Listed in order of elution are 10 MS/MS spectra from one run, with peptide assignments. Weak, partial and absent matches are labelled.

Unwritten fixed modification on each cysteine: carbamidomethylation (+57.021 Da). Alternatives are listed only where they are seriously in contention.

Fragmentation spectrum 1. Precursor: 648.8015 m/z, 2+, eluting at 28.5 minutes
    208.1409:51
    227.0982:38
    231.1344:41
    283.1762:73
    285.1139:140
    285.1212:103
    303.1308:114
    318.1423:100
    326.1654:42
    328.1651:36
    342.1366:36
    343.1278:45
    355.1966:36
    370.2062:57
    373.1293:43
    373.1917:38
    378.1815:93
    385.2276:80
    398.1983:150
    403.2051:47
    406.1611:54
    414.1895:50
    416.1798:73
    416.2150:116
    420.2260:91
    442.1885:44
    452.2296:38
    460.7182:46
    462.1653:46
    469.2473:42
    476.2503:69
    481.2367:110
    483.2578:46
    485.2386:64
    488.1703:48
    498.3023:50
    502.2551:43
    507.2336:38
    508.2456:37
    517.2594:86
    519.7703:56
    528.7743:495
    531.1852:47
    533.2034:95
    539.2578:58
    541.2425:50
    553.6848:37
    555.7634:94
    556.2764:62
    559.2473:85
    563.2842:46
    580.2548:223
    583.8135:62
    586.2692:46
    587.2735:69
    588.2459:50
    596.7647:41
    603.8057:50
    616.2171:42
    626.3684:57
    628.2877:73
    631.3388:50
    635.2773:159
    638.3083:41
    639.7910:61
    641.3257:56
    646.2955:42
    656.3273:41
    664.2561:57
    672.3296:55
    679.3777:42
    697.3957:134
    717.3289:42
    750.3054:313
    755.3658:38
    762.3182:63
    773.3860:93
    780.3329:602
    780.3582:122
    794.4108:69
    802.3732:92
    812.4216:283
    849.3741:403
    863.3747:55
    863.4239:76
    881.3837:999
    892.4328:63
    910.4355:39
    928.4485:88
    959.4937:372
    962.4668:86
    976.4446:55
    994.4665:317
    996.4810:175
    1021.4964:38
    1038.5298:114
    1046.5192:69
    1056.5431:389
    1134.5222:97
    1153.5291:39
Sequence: SGGTLTEACAMAK
ID confidence: very high
Share of listed intensity explained: 34%
Residues the ladder does not order: S1-T4, A10-K13
Assigned peaks:
285.1212  b(4)-18
303.1308  b(4)
398.1983  b(5)-18
403.2051  y(4)-17
416.2150  b(5)
420.2260  y(4)
462.1653  internal TEAC
517.2594  b(6)
539.2578  y(10)-18^2+
580.2548  y(5)
596.7647  y(12)-17^2+
628.2877  b(7)-18
639.7910  parent-18^2+
646.2955  b(7)
717.3289  b(8)
762.3182  y(7)-18
780.3329  y(7)
863.3747  y(8)-18
881.3837  y(8)
976.4446  y(9)-18
994.4665  y(9)
1134.5222  y(11)-18

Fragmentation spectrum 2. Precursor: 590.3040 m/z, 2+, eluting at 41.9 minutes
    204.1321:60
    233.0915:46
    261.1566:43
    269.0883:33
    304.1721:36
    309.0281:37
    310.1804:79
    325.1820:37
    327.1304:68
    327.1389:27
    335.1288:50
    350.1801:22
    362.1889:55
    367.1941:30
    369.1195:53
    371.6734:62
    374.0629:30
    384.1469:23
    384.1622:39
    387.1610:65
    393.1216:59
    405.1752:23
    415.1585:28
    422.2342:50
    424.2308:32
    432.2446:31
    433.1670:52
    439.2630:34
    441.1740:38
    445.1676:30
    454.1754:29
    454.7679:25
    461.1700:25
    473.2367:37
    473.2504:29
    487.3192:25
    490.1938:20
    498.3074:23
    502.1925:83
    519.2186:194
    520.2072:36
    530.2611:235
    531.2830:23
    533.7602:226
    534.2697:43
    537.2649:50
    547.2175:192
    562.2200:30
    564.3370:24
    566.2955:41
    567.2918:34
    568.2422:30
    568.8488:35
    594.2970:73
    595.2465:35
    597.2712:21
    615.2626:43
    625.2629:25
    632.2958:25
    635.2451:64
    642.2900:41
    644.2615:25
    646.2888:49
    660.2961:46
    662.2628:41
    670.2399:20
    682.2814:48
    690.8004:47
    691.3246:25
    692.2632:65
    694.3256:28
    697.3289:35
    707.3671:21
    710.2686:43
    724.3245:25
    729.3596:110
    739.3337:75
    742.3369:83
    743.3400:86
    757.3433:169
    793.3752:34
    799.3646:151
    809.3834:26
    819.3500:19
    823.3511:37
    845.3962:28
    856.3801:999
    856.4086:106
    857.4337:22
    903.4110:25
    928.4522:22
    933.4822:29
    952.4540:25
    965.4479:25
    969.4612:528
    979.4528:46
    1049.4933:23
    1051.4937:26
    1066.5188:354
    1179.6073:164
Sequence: IPIGGPDGYYK
ID confidence: very high
Share of listed intensity explained: 46%
Residues the ladder does not order: P6-D7, Y10-K11
Assigned peaks:
310.1804  y(2)
327.1304  internal YY
371.6734  y(6)^2+
433.1670  internal PDGY
473.2367  y(3)
530.2611  y(4)
533.7602  y(10)^2+
537.2649  internal PIGGPD
707.3671  b(8)
724.3245  y(6)-18
742.3369  y(6)
799.3646  y(7)
856.3801  y(8)
969.4612  y(9)
1049.4933  y(10)-17
1066.5188  y(10)
1179.6073  parent

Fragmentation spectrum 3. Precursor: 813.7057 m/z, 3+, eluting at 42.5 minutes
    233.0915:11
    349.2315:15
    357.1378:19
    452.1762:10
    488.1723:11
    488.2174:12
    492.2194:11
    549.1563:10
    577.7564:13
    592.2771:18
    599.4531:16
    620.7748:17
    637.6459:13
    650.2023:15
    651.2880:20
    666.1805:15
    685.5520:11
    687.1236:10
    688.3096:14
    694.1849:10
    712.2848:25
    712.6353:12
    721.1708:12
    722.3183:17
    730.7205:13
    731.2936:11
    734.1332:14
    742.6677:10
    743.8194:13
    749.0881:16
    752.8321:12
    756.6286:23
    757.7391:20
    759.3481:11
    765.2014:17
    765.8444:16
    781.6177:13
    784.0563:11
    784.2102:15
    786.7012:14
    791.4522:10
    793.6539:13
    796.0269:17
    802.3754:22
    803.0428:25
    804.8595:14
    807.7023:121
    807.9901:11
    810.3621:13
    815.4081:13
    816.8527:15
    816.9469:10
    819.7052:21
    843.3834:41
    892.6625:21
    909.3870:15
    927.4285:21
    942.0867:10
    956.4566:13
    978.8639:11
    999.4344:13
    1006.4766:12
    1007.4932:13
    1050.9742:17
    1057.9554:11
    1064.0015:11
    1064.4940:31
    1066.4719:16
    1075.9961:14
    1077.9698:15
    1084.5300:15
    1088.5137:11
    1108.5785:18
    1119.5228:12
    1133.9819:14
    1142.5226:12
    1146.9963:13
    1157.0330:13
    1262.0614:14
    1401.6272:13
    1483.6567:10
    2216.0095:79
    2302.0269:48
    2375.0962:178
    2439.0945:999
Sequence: HSSSTETIIQDDKDM[Oxidation]LDCTVK
ID confidence: high
Share of listed intensity explained: 52%
Residues the ladder does not order: S4-I8, D12-V20
Assigned peaks:
620.7748  y(10)^2+
712.2848  b(7)-18
807.7023  parent-18^3+
843.3834  b(8)
956.4566  b(9)
1064.4940  y(18)^2+
1084.5300  b(10)
1142.5226  y(20)-18^2+
1146.9963  b(20)^2+
1483.6567  y(12)
2302.0269  y(20)
2439.0945  parent

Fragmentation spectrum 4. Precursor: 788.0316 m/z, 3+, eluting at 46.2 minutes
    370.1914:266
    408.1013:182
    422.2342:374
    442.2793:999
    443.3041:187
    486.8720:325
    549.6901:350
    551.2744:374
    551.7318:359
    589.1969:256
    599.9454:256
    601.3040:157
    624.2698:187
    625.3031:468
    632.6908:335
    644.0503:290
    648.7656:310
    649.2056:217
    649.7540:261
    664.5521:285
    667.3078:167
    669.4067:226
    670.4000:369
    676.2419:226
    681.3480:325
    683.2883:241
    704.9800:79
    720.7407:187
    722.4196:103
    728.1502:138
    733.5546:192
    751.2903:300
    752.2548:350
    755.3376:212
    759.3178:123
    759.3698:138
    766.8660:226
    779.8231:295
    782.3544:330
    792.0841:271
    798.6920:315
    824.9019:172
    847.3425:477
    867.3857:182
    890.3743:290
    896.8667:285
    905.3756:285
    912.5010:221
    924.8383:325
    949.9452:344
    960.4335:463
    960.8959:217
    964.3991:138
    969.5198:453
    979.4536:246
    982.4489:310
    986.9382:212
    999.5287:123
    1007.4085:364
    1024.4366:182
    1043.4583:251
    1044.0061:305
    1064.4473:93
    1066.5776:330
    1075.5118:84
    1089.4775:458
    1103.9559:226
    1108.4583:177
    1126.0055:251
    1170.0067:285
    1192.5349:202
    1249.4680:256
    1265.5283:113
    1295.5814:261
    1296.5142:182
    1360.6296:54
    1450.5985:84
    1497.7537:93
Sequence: GKTSCHSCYQSPGGWNIPIGR
ID confidence: high
Share of listed intensity explained: 19%
Residues the ladder does not order: G1-S11, G14-W15, N16-I17, P18-R21
Assigned peaks:
442.2793  y(4)
648.7656  b(11)^2+
669.4067  y(6)
782.3544  parent-17^3+
847.3425  b(15)^2+
912.5010  y(8)
960.8959  b(17)^2+
969.5198  y(9)
1066.5776  y(10)
1296.5142  b(11)
1450.5985  b(13)

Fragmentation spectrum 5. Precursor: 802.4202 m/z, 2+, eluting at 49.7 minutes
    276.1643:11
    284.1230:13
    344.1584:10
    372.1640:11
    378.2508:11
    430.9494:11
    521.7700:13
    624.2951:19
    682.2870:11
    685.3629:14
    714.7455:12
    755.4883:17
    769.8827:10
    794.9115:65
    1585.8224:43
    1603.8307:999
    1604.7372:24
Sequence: YAWGQNELRPLTR
ID confidence: high
Share of listed intensity explained: 81%
Residues the ladder does not order: Y1-A2, W3-E7, L8-L11, T12-R13
Assigned peaks:
276.1643  y(2)
378.2508  y(6)^2+
685.3629  y(11)^2+
755.4883  y(6)
1603.8307  parent

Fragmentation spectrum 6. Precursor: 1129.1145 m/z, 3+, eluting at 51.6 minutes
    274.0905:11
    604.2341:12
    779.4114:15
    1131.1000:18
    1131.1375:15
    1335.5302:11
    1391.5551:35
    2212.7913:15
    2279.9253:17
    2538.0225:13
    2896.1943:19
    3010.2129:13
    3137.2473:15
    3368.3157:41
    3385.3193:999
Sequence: SCQDIDECVTSTHSCSESESCFNIQGGYK
ID confidence: low
Assigned peaks:
604.2341  b(5)
779.4114  y(7)
1391.5551  y(24)^2+
2212.7913  b(19)
2538.0225  y(22)
3010.2129  y(26)
3385.3193  parent

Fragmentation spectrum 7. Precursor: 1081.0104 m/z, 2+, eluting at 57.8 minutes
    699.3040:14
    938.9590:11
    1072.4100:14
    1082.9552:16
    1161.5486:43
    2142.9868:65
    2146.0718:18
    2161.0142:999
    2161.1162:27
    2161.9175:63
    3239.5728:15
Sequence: FHVDAETTVPVQMMHQYK
ID confidence: low
Assigned peaks:
699.3040  b(6)
938.9590  y(16)^2+
1161.5486  y(9)
2161.0142  parent

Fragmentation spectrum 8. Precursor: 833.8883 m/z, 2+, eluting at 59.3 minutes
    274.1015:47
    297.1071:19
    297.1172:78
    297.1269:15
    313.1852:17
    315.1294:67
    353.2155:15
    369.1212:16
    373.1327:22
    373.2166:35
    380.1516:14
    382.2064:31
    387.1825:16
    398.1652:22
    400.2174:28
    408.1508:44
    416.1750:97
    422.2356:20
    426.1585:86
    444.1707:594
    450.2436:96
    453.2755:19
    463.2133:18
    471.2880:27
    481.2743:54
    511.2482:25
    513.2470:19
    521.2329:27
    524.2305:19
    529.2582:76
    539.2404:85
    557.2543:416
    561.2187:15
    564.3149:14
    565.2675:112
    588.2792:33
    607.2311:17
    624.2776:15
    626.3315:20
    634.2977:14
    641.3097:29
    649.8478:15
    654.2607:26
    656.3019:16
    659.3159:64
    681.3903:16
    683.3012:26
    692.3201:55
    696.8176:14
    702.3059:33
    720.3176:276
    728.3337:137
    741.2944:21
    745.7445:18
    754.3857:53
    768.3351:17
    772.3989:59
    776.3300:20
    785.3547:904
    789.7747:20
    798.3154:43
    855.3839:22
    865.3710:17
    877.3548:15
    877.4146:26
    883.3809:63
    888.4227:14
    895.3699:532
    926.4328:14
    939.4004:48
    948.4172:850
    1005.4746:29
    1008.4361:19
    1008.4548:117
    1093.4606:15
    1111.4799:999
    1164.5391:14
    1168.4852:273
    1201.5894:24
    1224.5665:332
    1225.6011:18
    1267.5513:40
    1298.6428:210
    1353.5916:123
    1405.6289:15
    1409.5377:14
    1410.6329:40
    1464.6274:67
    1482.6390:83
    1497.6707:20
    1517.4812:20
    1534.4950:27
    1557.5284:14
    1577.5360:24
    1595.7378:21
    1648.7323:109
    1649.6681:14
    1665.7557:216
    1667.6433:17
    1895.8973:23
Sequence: ALQSVCLPGSDGFCR
ID confidence: very high
Share of listed intensity explained: 19%
Residues the ladder does not order: G12-R15
Assigned peaks:
313.1852  b(3)
382.2064  b(4)-18
400.2174  b(4)
481.2743  b(5)-18
539.2404  y(4)
641.3097  b(6)-18
654.2607  y(5)
659.3159  b(6)
741.2944  y(6)
754.3857  b(7)-18
772.3989  b(7)
798.3154  y(7)
877.3548  y(8)-18
895.3699  y(8)
1008.4548  y(9)
1168.4852  y(10)
1267.5513  y(11)
1464.6274  y(13)-18
1482.6390  y(13)
1595.7378  y(14)

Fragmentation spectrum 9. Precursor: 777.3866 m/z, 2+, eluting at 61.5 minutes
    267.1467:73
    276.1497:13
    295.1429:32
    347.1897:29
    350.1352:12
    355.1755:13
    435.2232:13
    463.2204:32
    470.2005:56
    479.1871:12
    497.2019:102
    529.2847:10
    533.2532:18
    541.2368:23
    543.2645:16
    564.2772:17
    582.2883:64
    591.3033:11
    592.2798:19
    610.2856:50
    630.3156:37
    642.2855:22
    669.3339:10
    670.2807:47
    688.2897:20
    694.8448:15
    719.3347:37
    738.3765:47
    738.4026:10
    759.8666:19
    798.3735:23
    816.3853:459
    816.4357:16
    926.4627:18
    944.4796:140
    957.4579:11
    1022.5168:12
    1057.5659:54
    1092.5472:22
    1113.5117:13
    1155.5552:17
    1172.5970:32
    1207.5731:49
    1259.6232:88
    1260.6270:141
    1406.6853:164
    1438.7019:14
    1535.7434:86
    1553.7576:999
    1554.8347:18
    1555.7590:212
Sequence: FFSDLKPWADAEK
ID confidence: very high
Share of listed intensity explained: 81%
Residues the ladder does not order: A11-K13
Assigned peaks:
267.1467  a(2)
295.1429  b(2)
347.1897  y(3)
350.1352  internal FSD
355.1755  internal PWA
463.2204  internal FSDL
470.2005  internal PWAD
479.1871  b(4)-18
497.2019  b(4)
529.2847  y(9)^2+
533.2532  y(5)
541.2368  internal PWADA
582.2883  a(5)
592.2798  b(5)-18
610.2856  b(5)
630.3156  y(11)^2+
670.2807  internal PWADAE
694.8448  y(12)-18^2+
719.3347  y(6)
738.3765  b(6)
798.3735  y(7)-18
816.3853  y(7)
926.4627  y(8)-18
944.4796  y(8)
1057.5659  y(9)
1092.5472  b(9)
1155.5552  y(10)-17
1172.5970  y(10)
1207.5731  b(10)
1259.6232  y(11)
1406.6853  y(12)
1553.7576  parent

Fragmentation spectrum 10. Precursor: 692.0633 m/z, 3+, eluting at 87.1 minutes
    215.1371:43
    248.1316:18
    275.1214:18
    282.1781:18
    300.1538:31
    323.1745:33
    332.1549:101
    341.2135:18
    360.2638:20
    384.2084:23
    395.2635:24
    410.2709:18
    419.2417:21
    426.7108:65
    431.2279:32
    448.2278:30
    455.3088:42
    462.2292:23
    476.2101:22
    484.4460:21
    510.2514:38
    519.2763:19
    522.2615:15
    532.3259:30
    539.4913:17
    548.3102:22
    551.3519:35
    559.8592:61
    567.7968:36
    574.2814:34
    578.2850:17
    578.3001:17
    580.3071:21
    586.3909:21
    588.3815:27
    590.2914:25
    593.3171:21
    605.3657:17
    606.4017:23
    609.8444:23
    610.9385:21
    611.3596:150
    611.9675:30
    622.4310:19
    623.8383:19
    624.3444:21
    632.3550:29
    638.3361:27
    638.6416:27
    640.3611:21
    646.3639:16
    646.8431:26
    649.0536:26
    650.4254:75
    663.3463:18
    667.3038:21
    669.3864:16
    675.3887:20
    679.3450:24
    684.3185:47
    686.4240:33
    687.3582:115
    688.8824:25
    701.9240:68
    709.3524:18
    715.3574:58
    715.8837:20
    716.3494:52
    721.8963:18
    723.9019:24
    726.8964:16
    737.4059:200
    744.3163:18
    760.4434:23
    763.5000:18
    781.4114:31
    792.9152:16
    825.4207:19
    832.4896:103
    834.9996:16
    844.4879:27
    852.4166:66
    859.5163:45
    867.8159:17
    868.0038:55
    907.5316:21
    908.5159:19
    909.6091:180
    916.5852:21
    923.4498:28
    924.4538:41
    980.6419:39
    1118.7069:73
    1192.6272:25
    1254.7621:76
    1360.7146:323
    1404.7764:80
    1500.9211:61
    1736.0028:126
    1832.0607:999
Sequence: ELPAYVFHHAPLLNLVLK
ID confidence: high
Share of listed intensity explained: 43%
Residues the ladder does not order: V6-F7, P11-L13, N14-K18
Assigned peaks:
215.1371  a(2)
282.1781  internal LPA
395.2635  internal APLL
419.2417  internal HAPL
431.2279  internal PAYV
455.3088  y(8)^2+
551.3519  internal PLLNL
574.2814  b(5)
586.3909  y(5)
611.3596  y(16)^3+
649.0536  y(17)^3+
650.4254  internal PLLNLV
679.3450  b(12)-18^2+
715.3574  internal PAYVFH
792.9152  b(14)-18^2+
832.4896  y(14)^2+
868.0038  y(15)^2+
909.6091  y(8)
980.6419  y(9)
1254.7621  y(11)
1500.9211  y(13)
1832.0607  y(16)

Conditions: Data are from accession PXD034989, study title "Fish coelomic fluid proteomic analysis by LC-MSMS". Protease used: trypsin. The instrument in this experiment was timsTOF Pro.